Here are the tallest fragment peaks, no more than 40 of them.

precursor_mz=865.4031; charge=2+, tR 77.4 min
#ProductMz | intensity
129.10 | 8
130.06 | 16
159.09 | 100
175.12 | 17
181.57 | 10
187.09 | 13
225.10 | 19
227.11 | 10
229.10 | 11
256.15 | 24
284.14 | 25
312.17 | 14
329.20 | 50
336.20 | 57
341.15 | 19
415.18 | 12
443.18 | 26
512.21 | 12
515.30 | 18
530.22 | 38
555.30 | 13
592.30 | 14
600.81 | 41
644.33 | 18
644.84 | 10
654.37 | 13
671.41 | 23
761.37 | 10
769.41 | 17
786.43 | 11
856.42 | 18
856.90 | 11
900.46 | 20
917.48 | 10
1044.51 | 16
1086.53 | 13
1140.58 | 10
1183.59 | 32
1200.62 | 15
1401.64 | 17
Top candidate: C(pyrocam)LWSPWMDVSRPGR (0.40)
Explained peaks:
175.12,y1
329.20,y3
671.41,y6
786.43,y7
917.48,y8
1200.62,y10
600.81,y10(2+)
644.33,y11(2+)
443.18,b3
530.22,b4
1401.64,b11
312.17,y3-NH3
555.30,y5-NH3
654.37,y6-NH3
769.41,y7-NH3
900.46,y8-NH3
1086.53,y9-NH3
1183.59,y10-NH3
512.21,b4-H2O
415.18,a3
856.42,precursor-H2O(2+)
856.90,precursor-NH3(2+)
284.14,internal-PW
159.09,immonium W

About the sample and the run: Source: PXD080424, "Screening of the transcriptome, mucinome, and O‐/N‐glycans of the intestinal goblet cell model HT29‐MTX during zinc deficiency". The sample material stems from Homo sapiens. The digestion used trypsin. The mass spectrometer used was Orbitrap Eclipse, with HCD as the fragmentation method.